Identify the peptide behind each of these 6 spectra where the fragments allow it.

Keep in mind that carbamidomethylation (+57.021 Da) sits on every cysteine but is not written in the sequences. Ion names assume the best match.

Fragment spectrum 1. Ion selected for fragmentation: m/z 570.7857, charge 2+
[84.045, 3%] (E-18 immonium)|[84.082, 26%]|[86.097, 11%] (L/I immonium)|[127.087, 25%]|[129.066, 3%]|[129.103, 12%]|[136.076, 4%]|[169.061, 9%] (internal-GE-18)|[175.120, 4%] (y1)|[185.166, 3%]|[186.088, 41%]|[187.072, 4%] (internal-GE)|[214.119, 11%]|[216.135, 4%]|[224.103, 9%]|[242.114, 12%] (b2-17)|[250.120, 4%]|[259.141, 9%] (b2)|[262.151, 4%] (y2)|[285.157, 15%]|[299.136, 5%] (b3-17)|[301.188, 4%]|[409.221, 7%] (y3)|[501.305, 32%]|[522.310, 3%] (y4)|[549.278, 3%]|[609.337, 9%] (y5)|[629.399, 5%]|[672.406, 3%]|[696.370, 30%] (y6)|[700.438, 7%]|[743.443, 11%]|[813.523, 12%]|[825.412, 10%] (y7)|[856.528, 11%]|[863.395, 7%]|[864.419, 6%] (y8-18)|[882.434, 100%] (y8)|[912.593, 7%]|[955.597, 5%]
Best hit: SK(carb)GESSLFSR
Chance of being right: 0.85

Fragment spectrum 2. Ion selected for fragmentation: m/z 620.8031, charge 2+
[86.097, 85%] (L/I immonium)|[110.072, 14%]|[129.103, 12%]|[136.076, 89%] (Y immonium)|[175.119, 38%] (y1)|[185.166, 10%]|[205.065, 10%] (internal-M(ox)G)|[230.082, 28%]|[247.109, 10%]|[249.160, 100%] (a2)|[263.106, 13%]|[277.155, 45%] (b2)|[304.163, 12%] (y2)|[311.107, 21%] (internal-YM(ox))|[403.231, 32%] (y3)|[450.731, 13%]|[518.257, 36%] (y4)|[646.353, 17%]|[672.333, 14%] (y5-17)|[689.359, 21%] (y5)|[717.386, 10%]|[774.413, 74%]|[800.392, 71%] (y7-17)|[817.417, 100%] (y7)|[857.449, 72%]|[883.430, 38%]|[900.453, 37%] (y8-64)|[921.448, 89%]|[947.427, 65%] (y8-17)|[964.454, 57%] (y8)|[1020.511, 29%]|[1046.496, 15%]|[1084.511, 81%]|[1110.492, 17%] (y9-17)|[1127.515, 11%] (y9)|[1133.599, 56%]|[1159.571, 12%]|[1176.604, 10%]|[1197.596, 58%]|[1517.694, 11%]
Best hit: IYM(ox)GAK(carb)DVER
Chance of being right: 0.90

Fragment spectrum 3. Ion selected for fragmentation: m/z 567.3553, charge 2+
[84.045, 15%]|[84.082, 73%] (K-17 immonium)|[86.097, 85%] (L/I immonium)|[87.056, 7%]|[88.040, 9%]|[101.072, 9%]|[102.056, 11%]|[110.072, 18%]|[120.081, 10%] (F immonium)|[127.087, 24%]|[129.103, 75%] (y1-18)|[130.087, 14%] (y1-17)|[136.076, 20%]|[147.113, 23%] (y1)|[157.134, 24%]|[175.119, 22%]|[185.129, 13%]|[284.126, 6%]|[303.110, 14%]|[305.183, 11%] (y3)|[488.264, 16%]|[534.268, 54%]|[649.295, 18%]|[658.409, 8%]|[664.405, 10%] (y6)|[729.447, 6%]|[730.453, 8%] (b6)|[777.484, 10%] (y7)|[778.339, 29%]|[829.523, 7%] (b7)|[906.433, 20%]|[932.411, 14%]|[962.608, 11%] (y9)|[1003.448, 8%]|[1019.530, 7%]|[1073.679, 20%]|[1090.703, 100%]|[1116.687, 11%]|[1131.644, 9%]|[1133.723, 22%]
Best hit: K(carb)GKILFVGTK
Chance of being right: 0.70

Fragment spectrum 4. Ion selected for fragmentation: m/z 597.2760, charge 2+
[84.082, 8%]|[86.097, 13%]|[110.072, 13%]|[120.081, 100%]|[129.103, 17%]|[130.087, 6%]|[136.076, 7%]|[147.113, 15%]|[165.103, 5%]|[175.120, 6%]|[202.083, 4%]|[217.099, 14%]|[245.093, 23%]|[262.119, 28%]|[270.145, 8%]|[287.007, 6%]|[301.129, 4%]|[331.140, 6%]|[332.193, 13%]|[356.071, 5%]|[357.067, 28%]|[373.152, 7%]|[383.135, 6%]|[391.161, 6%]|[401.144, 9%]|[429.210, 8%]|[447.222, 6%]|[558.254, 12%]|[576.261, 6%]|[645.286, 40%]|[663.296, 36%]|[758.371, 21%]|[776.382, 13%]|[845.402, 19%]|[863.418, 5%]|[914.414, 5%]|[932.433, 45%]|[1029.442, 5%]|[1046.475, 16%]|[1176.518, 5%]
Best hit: unassigned

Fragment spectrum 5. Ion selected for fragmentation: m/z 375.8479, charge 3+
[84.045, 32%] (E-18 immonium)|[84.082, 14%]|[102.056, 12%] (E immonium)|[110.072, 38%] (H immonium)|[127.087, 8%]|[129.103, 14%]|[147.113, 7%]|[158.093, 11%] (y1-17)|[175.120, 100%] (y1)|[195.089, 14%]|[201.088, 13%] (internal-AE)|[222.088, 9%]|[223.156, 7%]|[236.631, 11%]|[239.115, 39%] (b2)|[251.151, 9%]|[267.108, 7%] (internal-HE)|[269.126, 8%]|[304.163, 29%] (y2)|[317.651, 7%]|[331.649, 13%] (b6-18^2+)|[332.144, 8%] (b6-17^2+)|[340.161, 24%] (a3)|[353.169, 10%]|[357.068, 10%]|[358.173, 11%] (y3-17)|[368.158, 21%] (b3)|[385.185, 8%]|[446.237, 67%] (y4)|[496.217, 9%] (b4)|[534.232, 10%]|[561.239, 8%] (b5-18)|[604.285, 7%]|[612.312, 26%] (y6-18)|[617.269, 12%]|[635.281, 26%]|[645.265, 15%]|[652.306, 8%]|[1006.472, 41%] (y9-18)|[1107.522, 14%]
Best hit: THEQT(-h2o)TAAER
Chance of being right: 0.70
Runners-up: THEQTT(-h2o)AAER (confidence 0.20)
The site of the modification is ambiguous.

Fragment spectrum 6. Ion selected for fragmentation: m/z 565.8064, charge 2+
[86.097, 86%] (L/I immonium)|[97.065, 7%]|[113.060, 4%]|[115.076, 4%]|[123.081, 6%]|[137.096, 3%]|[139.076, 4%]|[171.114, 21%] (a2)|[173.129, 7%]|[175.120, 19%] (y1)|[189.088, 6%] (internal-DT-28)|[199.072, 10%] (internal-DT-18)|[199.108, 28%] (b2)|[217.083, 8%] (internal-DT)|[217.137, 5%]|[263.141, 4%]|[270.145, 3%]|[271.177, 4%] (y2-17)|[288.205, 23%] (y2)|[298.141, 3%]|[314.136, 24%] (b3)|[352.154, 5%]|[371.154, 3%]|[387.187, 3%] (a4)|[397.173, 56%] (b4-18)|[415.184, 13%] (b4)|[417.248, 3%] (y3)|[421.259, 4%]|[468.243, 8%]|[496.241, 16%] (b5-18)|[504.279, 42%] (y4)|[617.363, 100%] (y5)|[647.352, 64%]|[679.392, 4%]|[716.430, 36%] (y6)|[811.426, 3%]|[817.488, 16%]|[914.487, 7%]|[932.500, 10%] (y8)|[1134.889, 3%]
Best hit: (fo)-GIDTVLSELR
Chance of being right: 0.90

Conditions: Taxon: Enterobacter cloacae. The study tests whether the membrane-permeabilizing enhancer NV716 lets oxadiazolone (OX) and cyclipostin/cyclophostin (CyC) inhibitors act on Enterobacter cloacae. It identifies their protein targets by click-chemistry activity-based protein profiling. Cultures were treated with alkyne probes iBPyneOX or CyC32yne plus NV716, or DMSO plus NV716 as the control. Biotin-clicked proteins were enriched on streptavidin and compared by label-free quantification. Enzyme used for proteolysis: trypsin. Measured on Q Exactive Plus. Multiply charged fragments may be listed at their singly charged m/z, since the data were charge-deconvoluted.